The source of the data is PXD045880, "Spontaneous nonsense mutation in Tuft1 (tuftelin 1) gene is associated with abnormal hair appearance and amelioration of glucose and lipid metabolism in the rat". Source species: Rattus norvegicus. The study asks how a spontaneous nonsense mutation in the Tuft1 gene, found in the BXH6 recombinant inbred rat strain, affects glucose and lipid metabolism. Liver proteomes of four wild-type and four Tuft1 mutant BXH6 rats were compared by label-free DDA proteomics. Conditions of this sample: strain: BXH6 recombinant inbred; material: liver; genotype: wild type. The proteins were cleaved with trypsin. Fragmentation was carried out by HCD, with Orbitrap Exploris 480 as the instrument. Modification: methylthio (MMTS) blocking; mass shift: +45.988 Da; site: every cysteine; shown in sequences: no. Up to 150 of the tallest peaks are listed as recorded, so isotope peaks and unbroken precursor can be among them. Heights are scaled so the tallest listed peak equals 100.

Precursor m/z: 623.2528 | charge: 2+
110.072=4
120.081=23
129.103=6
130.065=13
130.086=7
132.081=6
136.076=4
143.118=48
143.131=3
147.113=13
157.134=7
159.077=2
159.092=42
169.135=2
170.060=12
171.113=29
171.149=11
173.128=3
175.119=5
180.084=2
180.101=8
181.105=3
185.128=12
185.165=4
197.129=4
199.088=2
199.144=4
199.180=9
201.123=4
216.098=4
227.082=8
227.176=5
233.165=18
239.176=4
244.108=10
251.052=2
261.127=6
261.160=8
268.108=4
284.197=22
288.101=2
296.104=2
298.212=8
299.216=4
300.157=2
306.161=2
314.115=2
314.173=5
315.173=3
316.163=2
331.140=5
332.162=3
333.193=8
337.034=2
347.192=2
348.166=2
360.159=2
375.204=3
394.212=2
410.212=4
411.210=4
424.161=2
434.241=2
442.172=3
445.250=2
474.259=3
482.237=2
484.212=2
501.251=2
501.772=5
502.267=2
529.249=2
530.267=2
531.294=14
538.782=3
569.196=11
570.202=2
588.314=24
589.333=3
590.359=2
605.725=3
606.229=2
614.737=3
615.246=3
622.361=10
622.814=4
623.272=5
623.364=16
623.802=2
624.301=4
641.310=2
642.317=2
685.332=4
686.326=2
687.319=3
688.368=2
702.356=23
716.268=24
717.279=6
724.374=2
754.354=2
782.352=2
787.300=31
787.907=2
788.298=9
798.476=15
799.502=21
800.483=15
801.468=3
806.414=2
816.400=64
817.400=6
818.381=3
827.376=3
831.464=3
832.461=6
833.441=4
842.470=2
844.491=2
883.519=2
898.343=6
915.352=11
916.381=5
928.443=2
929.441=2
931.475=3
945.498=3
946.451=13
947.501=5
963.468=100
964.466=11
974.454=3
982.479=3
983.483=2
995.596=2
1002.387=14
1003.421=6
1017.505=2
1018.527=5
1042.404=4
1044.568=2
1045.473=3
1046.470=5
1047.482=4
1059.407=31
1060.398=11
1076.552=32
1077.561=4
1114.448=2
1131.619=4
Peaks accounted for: 175.119 -> y1 +R, 306.161 -> y2 +M, 569.196 -> y4 +CN, 716.268 -> y5 +F, 787.300 -> y6 +A, 915.352 -> y7 +Q, 1002.387 -> y8 +S, 1059.407 -> y9 +G, 244.108 -> b2 +WG, 331.140 -> b3 +S, 898.343 -> y7-NH3, 1042.404 -> y9-NH3, 442.172 -> b4-NH3, 614.737 -> p-NH3++, 120.081 -> immonium F, 159.092 -> immonium W, 570.202 -> y4 iso1, 788.298 -> y6 iso1
Candidates, best first:
- WGSQAFCNMR, confident, 99%
Modified residues: only the fixed ones
Mass error: +1.7 ppm
Explained intensity: 20%
Cleavages seen: 8 of 9
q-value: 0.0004
Protein: Cytoplasmic aconitate hydratase (Aco1, Q63270)
Location: 159-168
Measured neutral mass: 1244.491 Da
Another precursor seems to contribute: GIIFNNGPTWK (2+, m/z 623.83): 147.113 -> y1, 171.113 -> b2, 284.197 -> b3, 333.193 -> y2, 434.241 -> y3, 531.294 -> y4, 588.314 -> y5, 702.356 -> y6, 816.400 -> y7, 963.468 -> y8, 1076.552 -> y9